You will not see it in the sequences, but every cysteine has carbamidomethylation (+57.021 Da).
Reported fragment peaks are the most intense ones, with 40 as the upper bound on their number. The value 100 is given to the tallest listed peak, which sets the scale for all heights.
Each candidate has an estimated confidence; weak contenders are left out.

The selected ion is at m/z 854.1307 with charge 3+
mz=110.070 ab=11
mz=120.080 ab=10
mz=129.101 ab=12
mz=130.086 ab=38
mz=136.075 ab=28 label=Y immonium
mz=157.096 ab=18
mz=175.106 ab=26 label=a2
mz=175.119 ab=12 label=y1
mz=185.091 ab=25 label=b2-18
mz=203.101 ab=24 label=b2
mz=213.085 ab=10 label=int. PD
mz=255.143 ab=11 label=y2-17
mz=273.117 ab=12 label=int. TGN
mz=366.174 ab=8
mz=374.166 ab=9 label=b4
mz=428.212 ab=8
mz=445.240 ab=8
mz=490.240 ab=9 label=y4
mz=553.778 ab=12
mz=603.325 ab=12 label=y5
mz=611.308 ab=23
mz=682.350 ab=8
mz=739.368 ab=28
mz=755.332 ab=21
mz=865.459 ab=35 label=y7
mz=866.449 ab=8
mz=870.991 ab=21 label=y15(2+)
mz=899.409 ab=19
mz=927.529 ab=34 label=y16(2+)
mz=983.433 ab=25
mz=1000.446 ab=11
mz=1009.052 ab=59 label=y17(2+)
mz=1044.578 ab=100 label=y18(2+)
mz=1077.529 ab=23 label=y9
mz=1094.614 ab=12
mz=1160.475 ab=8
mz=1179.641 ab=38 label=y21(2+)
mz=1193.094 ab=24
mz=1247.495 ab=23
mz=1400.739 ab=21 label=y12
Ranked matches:
* TTGNVAYLALRPLLPDYVLSMPR [99%]
Formula: C117H190N30O32S
Bonds covered: 12 of 22
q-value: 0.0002
From protein: tRNA (adenine(58)-N(1))-methyltransferase TrmI (SCO1651, Q9RJ57)
Measured neutral mass: 2559.370 Da
Further peaks fit a co-eluting peptide: DIHPEYVETQVSCTCGASFTTR/3 at m/z 853.38, with b3 366.174, y5 611.308, y6 682.350, y7 739.368, b6 755.332, b8 983.433, y9 1000.446, y10 1160.475

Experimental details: Source organism: Streptomyces coelicolor A3(2). YEME cultures treated with 0.25 µg/ml tetracycline for 2 h; 70S ribosomes purified by sucrose gradient, urea denatured, reduced, alkylated, trypsin digested, C18 cleaned; nanoLC C18 100 min gradient, Q Exactive HCD, label-free quantification in MaxQuant. Sample conditions: strain: A3(2); material: 70S ribosome fraction; genotype: wild type; treatment: untreated. Digestion enzyme: trypsin. The mass spectrometer used was Q Exactive, with HCD as the fragmentation method.